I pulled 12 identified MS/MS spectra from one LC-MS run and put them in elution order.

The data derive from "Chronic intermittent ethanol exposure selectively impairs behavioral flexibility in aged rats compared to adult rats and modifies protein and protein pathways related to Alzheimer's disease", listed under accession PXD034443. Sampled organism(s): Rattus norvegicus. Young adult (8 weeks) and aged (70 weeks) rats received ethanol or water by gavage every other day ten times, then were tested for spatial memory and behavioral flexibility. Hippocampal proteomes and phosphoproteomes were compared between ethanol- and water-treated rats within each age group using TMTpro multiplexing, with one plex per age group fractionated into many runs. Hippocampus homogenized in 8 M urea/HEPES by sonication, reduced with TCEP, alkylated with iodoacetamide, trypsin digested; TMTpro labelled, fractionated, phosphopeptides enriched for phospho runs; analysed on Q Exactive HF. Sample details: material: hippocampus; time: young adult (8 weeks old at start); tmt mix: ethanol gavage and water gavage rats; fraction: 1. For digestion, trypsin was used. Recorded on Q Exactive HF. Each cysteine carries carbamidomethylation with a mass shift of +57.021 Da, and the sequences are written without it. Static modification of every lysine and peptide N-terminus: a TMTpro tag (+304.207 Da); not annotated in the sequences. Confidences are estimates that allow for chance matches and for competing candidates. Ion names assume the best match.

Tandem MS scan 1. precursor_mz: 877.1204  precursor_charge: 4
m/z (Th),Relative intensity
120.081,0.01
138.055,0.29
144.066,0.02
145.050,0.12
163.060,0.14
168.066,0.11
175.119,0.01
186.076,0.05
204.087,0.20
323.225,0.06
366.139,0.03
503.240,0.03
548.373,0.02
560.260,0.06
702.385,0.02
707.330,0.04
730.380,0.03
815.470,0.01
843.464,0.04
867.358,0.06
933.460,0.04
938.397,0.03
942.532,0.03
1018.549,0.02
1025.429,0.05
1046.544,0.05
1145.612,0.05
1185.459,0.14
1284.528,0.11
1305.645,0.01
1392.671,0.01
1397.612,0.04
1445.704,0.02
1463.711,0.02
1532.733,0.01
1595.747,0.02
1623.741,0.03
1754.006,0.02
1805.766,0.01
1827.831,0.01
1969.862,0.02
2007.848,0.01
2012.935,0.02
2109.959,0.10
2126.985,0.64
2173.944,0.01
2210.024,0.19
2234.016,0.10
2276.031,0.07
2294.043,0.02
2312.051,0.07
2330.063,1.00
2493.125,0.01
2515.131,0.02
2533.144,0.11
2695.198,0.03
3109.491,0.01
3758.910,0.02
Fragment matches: y1 +R 175.119, y4 +PCA 503.240, y5 +G 560.260, y6 +F 707.330, y7 +C 867.358, y8 +A 938.397, y9 +S 1025.429, y10 +C 1185.459, y11 +V 1284.528, y12 +L 1397.612, b4 730.380, b5 +L 843.464, b6 +V 942.532, a4 702.385, a5 815.470, ox HexNAc fragment 138.055, ox HexNAc fragment 144.066, ox HexNAc-2H2O 168.066, ox HexNAc-H2O 186.076, ox HexNAc 204.087, ox HexHexNAc 366.139, Y0 2126.985, Y1 2330.063, Y2 2533.144, Y3 2695.198, imm. F 120.081
Possible peptides:
- N[Glycan:HexNAc2Hex6]SSHLVCSACFGPCAR [0.90]

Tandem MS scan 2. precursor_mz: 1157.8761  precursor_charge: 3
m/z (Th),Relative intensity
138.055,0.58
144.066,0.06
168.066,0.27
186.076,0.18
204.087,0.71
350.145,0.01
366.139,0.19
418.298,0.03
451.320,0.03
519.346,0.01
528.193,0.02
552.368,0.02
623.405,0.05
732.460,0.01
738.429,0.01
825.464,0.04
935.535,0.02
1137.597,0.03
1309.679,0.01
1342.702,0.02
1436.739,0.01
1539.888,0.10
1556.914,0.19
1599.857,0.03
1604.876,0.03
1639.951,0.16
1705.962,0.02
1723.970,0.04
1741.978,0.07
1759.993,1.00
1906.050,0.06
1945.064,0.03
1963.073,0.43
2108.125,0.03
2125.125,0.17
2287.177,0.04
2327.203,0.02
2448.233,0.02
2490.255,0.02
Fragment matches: y1 +K 451.320, y2 +T 552.368, y3 +A 623.405, y4 +D 738.429, y5 +S 825.464, b1 +I 418.298, b2 +T 519.346, b4 +NV 732.460, ox HexNAc fragment 138.055, ox HexNAc fragment 144.066, ox HexNAc-2H2O 168.066, ox HexNAc-H2O 186.076, ox HexNAc 204.087, ox HexHexNAc 366.139, ox Hex2HexNAc 528.193, Y0 1556.914, Y1 1759.993, Y1+Fuc 1906.050, Y2 1963.073, Y3 2125.125, Y4 2287.177
Possible peptides:
- ITNVSDATK, glycosylated (about 1915 Da of glycan, composition uncertain) [0.90]

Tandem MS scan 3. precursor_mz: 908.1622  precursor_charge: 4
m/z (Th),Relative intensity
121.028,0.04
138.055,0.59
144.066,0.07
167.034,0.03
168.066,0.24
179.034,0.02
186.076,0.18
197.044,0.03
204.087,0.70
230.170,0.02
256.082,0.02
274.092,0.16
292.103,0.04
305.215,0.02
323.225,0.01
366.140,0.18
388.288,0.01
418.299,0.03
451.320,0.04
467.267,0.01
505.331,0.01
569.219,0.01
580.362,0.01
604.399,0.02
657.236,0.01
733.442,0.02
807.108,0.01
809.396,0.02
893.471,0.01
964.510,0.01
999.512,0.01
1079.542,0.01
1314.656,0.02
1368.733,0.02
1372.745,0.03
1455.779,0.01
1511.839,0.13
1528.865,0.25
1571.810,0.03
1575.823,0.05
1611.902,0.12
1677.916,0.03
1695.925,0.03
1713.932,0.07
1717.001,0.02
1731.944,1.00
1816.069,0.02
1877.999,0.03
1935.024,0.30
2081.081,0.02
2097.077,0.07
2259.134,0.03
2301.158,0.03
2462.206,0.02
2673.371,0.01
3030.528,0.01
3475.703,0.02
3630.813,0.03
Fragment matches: y1 +K 451.320, b1 +L 418.299, b2 +S 505.331, b3 +V 604.399, b4 +E 733.442, b5 +C 893.471, b6 +A 964.510, ox HexNAc fragment 138.055, ox HexNAc fragment 144.066, ox HexNAc-2H2O 168.066, ox HexNAc-H2O 186.076, ox HexNAc 204.087, ox NeuAc-H2O 274.092, ox NeuAc 292.103, ox HexHexNAc 366.140, ox HexHexNAcNeuAc 657.236, Y0 1528.865, Y1 1731.944, Y1+Fuc 1877.999, Y2 1935.024, Y2+Fuc 2081.081, Y3 2097.077, Y4 2259.134, intact tag 305.215
Possible peptides:
- LSVECAN[Glycan:HexNAc5Hex4Fuc1NeuAc1]K [0.90]

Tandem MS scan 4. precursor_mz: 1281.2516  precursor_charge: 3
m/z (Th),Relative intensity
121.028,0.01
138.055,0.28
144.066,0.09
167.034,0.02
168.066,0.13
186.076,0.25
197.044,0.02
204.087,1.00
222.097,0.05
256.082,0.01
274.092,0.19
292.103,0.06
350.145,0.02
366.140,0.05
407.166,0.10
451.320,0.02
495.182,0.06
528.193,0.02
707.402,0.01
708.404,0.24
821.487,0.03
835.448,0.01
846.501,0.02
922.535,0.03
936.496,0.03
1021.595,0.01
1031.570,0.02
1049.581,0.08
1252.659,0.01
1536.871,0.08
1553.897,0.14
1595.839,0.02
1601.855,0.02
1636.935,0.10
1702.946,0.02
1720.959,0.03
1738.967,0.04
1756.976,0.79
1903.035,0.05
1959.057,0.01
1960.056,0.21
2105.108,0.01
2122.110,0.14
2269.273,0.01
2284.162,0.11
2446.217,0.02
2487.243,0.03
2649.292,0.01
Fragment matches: y1 +K 451.320, y3 +PC 708.404, y4 +L 821.487, y5 +T 922.535, y6 +V 1021.595, b6 846.501, ox HexNAc fragment 138.055, ox HexNAc fragment 144.066, ox HexNAc-2H2O 168.066, ox HexNAc-H2O 186.076, ox HexNAc 204.087, ox NeuAc-H2O 274.092, ox NeuAc 292.103, ox HexHexNAc 366.140, ox Hex2HexNAc 528.193, Y0 1553.897, Y1 1756.976, Y1+Fuc 1903.035, Y2 1960.056, Y3 2122.110, Y4 2284.162, Y5 2446.217
Possible peptides:
- GGNVTLPCK with an N-glycan of about 2288 Da, composition not settled [0.90]

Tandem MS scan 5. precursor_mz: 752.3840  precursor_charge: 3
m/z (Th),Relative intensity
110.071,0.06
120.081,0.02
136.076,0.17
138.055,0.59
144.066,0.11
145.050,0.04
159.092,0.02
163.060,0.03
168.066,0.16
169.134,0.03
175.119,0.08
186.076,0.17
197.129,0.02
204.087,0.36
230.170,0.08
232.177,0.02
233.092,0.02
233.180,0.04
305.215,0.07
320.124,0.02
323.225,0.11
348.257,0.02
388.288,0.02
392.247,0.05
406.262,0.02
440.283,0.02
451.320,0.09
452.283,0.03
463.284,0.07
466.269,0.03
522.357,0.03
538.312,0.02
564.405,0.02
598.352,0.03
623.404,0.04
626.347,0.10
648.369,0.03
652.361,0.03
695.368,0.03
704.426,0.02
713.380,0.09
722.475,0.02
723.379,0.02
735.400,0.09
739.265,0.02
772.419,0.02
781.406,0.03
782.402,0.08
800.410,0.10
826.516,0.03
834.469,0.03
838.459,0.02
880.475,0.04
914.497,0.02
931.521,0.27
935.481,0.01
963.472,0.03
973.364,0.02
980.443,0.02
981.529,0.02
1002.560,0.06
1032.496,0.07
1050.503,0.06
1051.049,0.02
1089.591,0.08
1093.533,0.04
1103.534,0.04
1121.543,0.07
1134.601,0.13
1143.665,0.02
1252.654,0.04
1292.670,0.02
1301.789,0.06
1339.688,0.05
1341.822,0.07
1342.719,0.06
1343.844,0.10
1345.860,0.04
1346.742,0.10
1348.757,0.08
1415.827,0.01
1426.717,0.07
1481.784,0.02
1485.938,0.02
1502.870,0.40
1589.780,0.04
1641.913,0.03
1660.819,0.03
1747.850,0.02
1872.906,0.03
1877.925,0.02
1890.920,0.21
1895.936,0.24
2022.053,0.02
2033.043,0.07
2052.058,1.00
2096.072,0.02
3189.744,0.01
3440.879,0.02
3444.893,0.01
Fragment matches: y1 +R 175.119, y6 648.369, y7 +S 735.400, y8 +V 834.469, y9 +P 931.521, y9^2 466.269, y10 +A 1002.560, y11 +S 1089.591, y12 +Y 1252.654, y13 +S 1339.688, y14 +S 1426.717, y15 +Y 1589.780, y16 +A 1660.819, b1 +S 392.247, b2 +A 463.284, b3 +Y 626.347, b4 +S 713.380, b5 +S 800.410, b6 +Y 963.472, b7 +S 1050.503, b8 +A 1121.543, y9-NH3 914.497, b4-H2O 695.368, b5-H2O 782.402, b7-H2O 1032.496, b8-H2O 1103.534, a3 598.352, a5 772.419, a6 935.481, ox HexNAc fragment 138.055, ox HexNAc fragment 144.066, ox HexNAc-2H2O 168.066, ox HexNAc-H2O 186.076, ox HexNAc 204.087, Y0 2052.058, int(PV-CO) 169.134, int(PV) 197.129, imm. Y 136.076, intact tag 305.215
Possible peptides:
- SAYSSYSAPVSSSLSVR + O-linked sugar of composition HexNAc1 (+203.079 Da) (site open) [0.90]

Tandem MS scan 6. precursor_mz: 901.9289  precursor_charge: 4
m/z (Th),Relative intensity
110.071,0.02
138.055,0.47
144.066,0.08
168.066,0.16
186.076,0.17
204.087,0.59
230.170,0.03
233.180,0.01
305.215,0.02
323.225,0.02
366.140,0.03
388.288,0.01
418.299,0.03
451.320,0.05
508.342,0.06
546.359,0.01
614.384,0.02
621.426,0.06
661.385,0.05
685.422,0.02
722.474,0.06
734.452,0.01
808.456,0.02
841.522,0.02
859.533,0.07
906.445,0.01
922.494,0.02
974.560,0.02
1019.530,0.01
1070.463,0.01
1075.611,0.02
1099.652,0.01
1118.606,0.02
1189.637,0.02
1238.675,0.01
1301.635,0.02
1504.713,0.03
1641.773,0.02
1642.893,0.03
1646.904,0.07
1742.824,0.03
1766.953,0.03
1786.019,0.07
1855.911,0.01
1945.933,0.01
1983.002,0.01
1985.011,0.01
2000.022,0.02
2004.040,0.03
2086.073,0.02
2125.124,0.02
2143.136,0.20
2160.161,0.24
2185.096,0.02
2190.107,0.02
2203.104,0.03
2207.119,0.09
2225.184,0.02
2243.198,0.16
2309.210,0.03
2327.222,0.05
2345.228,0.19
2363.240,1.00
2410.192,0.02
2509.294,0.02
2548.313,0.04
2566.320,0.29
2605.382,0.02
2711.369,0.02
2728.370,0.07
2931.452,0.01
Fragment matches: y1 +K 451.320, y2 +G 508.342, y3 +L 621.426, y4 +T 722.474, y5 +H 859.533, y6 +D 974.560, y7 +T 1075.611, y8 +Y 1238.675, b1 +I 418.299, b2 +Q 546.359, b3 +D 661.385, b4 +F 808.456, b5 +N 922.494, b8 +YTD 1301.635, y5-H2O 841.522, ox HexNAc fragment 138.055, ox HexNAc fragment 144.066, ox HexNAc-2H2O 168.066, ox HexNAc-H2O 186.076, ox HexNAc 204.087, ox HexHexNAc 366.140, Y0 2160.161, Y1 2363.240, Y1+Fuc 2509.294, Y2 2566.320, Y3 2728.370, imm. H 110.071, intact tag 305.215
Possible peptides:
- IQDFN[Glycan:HexNAc4Hex3Fuc1]YTDHTLGK [0.90]

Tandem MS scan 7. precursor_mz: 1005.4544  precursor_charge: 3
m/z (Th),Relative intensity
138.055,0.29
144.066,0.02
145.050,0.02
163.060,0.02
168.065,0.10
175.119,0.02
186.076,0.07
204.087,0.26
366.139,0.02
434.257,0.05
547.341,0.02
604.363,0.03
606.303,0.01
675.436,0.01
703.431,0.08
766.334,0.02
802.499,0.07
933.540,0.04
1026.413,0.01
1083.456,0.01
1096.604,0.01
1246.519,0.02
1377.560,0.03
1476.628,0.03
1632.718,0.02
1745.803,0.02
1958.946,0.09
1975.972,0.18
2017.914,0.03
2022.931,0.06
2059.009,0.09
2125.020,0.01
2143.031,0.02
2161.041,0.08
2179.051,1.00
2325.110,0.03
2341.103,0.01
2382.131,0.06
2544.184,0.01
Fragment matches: y1 +R 175.119, y5 606.303, y6 +C 766.334, b1 +E 434.257, b2 +L 547.341, b3 +G 604.363, b4 +V 703.431, b5 +V 802.499, b6 +M 933.540, b7 +Y 1096.604, y8-NH3 1026.413, a4 675.436, ox HexNAc fragment 138.055, ox HexNAc fragment 144.066, ox HexNAc-2H2O 168.065, ox HexNAc-H2O 186.076, ox HexNAc 204.087, ox HexHexNAc 366.139, Y0 1975.972, Y1 2179.051, Y1+Fuc 2325.110, Y2 2382.131, Y3 2544.184
Possible peptides:
- ELGVVMYN[Glycan:HexNAc2Hex3Fuc1]CSCLAR [0.90]

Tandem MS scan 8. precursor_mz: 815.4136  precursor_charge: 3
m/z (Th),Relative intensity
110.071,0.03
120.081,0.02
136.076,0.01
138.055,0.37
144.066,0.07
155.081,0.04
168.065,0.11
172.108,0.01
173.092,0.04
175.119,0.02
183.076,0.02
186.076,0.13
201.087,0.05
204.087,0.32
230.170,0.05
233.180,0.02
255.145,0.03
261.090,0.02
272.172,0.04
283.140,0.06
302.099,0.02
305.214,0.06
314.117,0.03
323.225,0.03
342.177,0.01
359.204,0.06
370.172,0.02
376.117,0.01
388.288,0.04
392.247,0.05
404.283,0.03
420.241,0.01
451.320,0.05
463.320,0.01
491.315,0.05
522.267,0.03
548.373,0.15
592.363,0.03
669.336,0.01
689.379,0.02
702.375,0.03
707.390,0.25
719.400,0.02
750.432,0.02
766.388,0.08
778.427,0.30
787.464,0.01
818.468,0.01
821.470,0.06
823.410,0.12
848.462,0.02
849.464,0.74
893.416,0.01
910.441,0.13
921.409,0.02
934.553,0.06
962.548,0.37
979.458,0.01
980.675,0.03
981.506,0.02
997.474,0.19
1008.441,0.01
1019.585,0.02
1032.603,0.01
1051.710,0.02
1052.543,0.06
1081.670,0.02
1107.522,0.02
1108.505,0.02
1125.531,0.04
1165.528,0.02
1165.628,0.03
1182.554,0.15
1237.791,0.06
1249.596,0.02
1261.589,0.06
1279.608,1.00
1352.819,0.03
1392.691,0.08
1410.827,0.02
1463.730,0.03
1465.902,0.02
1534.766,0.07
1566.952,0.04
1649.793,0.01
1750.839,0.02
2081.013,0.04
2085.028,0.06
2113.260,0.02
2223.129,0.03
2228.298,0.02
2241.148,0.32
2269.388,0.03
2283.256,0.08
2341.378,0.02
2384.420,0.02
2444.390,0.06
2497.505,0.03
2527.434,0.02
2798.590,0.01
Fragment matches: y1 +R 175.119, y2 +P 272.172, y3 +S 359.204, y4 +Y 522.267, y5 +F 669.336, y6 +P 766.388, y7 +G 823.410, y8 +S 910.441, y9 +S 997.474, y10 +Q 1125.531, y11 +G 1182.554, y12 +P 1279.608, y13 +L 1392.691, y14 +A 1463.730, y15 +A 1534.766, y16 +D 1649.793, y17 +T 1750.839, b1 +S 392.247, b2 +V 491.315, b3 +T 592.363, b4 +D 707.390, b5 +A 778.427, b6 +A 849.464, b7 +L 962.548, y2-NH3 255.145, y3-NH3 342.177, y8-NH3 893.416, y9-H2O 979.458, y10-H2O 1107.522, y10-NH3 1108.505, y11-NH3 1165.528, y12-H2O 1261.589, b4-H2O 689.379, a2 463.320, a5 750.432, a6 821.470, a7 934.553, ox HexNAc fragment 138.055, ox HexNAc fragment 144.066, ox HexNAc-2H2O 168.065, ox HexNAc-H2O 186.076, ox HexNAc 204.087, Y0 2241.148, int(PG) 155.081, int(PGQ) 283.140, int(PGQS) 370.172, imm. F 120.081, imm. Y 136.076, intact tag 305.214
Possible peptides:
- SVTDAALPGQSSGPFYSPR and O-linked sugar of composition HexNAc1 (+203.079 Da), position not fixed by the fragments [0.90]

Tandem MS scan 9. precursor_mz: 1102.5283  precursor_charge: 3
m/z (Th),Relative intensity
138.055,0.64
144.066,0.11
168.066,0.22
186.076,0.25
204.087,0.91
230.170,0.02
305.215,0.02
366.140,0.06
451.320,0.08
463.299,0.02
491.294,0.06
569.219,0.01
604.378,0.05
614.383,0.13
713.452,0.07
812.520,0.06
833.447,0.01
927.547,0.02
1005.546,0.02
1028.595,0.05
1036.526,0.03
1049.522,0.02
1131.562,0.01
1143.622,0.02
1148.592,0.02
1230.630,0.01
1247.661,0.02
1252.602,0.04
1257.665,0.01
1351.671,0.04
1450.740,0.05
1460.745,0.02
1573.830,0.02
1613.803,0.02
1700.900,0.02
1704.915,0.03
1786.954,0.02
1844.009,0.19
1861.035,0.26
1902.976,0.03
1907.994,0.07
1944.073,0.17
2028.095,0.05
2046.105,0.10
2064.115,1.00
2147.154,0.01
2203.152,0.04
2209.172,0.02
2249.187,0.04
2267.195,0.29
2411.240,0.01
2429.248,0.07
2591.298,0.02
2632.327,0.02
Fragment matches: y1 +K 451.320, y2 +Y 614.383, y3 +V 713.452, y4 +V 812.520, y5 +D 927.547, y6 +T 1028.595, y7 +D 1143.622, y8 +N 1257.665, b1 +W 491.294, b2 +I 604.378, b4 +ND 833.447, b6 +TD 1049.522, b7 +V 1148.592, b8 +V 1247.661, b7-NH3 1131.562, b8-NH3 1230.630, a1 463.299, ox HexNAc fragment 138.055, ox HexNAc fragment 144.066, ox HexNAc-2H2O 168.066, ox HexNAc-H2O 186.076, ox HexNAc 204.087, ox HexHexNAc 366.140, Y0 1861.035, Y1 2064.115, Y2 2267.195, Y3 2429.248, Y4 2591.298, intact tag 305.215
Possible peptides:
- WINDTDVVYK with an N-glycan of about 1445 Da, composition not settled [0.90]

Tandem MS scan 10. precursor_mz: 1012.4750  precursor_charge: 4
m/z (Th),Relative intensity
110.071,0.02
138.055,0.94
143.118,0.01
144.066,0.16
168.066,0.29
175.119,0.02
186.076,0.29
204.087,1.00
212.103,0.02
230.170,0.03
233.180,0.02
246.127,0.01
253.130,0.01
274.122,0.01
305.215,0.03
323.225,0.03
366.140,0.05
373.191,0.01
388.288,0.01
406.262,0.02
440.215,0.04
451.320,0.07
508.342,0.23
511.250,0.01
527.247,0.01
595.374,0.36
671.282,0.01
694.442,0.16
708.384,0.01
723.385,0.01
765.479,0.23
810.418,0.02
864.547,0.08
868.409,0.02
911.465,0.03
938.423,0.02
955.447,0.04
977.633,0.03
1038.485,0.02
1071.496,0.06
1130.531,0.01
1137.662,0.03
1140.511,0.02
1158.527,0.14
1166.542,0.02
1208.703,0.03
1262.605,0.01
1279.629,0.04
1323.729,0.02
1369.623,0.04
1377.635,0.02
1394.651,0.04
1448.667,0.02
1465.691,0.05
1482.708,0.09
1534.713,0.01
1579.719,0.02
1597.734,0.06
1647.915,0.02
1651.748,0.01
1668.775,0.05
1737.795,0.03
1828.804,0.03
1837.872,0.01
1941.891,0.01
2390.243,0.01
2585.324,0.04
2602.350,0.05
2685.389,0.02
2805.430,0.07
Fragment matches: y1 +K 451.320, y2 +G 508.342, y3 +S 595.374, y4 +V 694.442, y5 +A 765.479, y6 +V 864.547, y7 +L 977.633, y8 +C 1137.662, y9 +A 1208.703, y10 +D 1323.729, y13 +PNL 1647.915, b1 +T 406.262, b4 +NST 708.384, b5 +C 868.409, b6 +S 955.447, b8 +PN 1166.542, b9 +L 1279.629, b10 +D 1394.651, b11 +A 1465.691, b14 +CLV 1837.872, b6-NH3 938.423, b9-NH3 1262.605, b10-NH3 1377.635, b11-NH3 1448.667, ox HexNAc fragment 138.055, ox HexNAc fragment 144.066, ox HexNAc-2H2O 168.066, ox HexNAc-H2O 186.076, ox HexNAc 204.087, ox HexHexNAc 366.140, Y0 2602.350, Y1 2805.430, int(PN) 212.103, int(CL-CO) 246.127, int(CL) 274.122, int(CLV) 373.191, int(PNLD) 440.215, int(PNLDA) 511.250, int(PNLDAC) 671.282, intact tag 305.215
Possible peptides:
- TNSTCSPNLDACLVAVSGK with an N-glycan of about 1445 Da, composition not settled [0.90]

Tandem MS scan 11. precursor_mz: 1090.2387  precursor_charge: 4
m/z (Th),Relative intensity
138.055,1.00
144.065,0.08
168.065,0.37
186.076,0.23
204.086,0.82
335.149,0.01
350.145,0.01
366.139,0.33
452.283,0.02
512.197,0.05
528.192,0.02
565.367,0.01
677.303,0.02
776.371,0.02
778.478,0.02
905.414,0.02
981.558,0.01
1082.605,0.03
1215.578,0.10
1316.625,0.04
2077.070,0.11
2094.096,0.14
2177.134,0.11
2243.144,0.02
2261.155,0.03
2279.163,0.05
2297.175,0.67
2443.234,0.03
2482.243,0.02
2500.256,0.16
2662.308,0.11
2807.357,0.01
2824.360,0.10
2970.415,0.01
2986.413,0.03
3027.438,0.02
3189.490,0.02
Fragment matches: y2 +CR 335.149, y5 +NVE 677.303, y6 +V 776.371, y7 +E 905.414, y10 +PNV 1215.578, y11 +T 1316.625, b1 +F 452.283, b2 +L 565.367, b4 +NV 778.478, ox HexNAc fragment 138.055, ox HexNAc fragment 144.065, ox HexNAc-2H2O 168.065, ox HexNAc-H2O 186.076, ox HexNAc 204.086, ox HexHexNAc 366.139, ox HexHexNAcFuc 512.197, ox Hex2HexNAc 528.192, Y0 2094.096, Y1 2297.175, Y1+Fuc 2443.234, Y2 2500.256, Y3 2662.308, Y4 2824.360, Y5 2986.413
Possible peptides:
- FLNVTPNVEVNVECR, glycosylated (about 2264 Da of glycan, composition uncertain) [0.90]

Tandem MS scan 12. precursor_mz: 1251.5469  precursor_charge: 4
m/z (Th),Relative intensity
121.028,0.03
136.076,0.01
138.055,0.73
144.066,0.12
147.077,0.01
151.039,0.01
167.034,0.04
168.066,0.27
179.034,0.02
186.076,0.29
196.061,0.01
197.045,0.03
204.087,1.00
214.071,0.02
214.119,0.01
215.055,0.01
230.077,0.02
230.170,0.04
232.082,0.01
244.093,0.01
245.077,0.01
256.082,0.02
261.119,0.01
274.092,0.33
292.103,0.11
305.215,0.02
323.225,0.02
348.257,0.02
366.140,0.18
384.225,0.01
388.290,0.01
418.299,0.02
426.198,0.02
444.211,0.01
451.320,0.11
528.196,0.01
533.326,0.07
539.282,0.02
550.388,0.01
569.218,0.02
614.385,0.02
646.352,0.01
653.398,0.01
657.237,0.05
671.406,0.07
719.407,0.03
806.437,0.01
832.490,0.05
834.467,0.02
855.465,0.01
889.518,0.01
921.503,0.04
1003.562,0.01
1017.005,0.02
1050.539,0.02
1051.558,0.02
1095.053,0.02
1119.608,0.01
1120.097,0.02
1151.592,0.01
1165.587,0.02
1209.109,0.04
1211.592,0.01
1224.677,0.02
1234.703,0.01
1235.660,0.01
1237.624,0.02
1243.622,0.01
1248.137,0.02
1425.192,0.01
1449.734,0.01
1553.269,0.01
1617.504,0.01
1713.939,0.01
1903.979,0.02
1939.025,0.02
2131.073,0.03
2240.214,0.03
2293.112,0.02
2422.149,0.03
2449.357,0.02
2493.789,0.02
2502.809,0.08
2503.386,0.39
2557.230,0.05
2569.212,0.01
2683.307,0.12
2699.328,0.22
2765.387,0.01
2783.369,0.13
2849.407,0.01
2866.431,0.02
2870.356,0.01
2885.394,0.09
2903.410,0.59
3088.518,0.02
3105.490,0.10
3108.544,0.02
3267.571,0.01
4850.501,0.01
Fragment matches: y1 +K 451.320, y2 +Y 614.385, y3 +G 671.406, y4 +Y 834.467, y5 +S 921.503, y6 +E 1050.539, y10 1449.734, b1 +L 418.299, b2 +D 533.326, b3 +W 719.407, b4 +L 832.490, b5 +G 889.518, b6 +N 1003.562, y3-H2O 653.398, ox HexNAc fragment 138.055, ox HexNAc fragment 144.066, ox HexNAc-2H2O 168.066, ox HexNAc-H2O 186.076, ox HexNAc 204.087, ox NeuAc-H2O 274.092, ox NeuAc 292.103, ox HexHexNAc 366.140, ox Hex2HexNAc 528.196, ox HexHexNAcNeuAc 657.237, Y0 2699.328, Y2 3105.490, Y3 3267.571, int(ND) 230.077, int(DE) 245.077, imm. Y 136.076, intact tag 305.215
Possible peptides:
- LDWLGNCSGLNDESYGYK, glycosylated (about 2304 Da of glycan, composition uncertain) [0.90]